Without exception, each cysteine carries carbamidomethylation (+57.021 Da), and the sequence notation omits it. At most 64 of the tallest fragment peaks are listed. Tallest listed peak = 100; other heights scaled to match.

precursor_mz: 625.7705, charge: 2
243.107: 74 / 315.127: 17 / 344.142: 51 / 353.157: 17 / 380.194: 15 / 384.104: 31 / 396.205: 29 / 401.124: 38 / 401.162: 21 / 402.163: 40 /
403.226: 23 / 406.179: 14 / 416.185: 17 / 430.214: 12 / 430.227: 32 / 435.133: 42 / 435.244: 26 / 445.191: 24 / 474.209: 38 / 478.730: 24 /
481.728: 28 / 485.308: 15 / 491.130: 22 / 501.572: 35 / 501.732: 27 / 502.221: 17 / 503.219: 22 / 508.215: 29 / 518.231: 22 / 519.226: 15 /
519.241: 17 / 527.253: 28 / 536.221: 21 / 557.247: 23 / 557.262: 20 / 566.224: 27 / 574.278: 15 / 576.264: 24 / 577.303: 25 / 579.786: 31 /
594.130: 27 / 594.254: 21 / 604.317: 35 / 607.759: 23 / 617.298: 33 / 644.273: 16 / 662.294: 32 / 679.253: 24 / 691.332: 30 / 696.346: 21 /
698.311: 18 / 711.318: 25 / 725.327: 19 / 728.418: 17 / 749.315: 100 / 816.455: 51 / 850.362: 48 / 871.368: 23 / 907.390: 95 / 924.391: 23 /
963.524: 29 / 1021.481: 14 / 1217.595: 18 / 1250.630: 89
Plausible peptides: {"DDLGTSSGFQSH": "99%"}
PTMs: none | Mass error: +4.3 ppm | Matched intensity: 29% | Backbone bonds with an ion: 5 of 11 | Protein match: Tryptophan 2,3-dioxygenase (kynA, Q9A4E8) | Location: 99-110 | Order not shown by the fragments: D1-L3, S6-G8, F9-Q10, S11-H12
Explained peaks:
* 243.107 = y2
* 344.142 = b3
* 353.157 = y3-H2O
* 401.162 = b4
* 445.191 = y9-H2O++
* 501.732 = y10-H2O++
* 502.221 = y10-NH3++
* 518.231 = y4
* 557.247 = y5-H2O
* 644.273 = y6-H2O
* 749.315 = y7
* 850.362 = y8
* 907.390 = y9

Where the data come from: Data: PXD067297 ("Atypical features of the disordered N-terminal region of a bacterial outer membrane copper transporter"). Biological source: Caulobacter vibrioides NA1000. Experimental condition: strain: NA1000; medium: PYE. Cleaved with trypsin. MS used: timsTOF Pro.